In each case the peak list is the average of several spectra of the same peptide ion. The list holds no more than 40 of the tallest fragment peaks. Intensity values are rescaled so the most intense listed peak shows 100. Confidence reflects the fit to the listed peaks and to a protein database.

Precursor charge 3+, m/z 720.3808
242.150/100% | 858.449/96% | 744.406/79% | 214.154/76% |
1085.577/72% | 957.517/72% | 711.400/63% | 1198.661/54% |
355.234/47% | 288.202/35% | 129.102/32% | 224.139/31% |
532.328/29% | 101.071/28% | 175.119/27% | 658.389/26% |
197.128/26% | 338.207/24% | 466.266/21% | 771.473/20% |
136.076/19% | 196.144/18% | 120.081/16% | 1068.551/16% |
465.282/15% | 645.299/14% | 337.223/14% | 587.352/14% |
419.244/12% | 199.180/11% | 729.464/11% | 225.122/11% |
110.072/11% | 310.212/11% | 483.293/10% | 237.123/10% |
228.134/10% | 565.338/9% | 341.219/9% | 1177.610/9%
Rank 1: KMSLHQNSFSEVLALADIR
Probability: 90%
Elemental formula: C94H155N27O29S
Backbone bonds with an ion: 6 of 18
From protein: Hydrogenase 1 maturation protease (hyaD, P19930)
Location: 92-110
Species: Escherichia coli
Order not shown by the fragments: K1-E11, L15-D17
What each peak is:
101.071: imm. Q
110.072: imm. H
120.081: imm. F
175.119: y1
288.202: y2
587.352: y5
645.299: b11++
658.389: y6
771.473: y7

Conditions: The sample comes from Escherichia coli. Precursors were fragmented using HCD.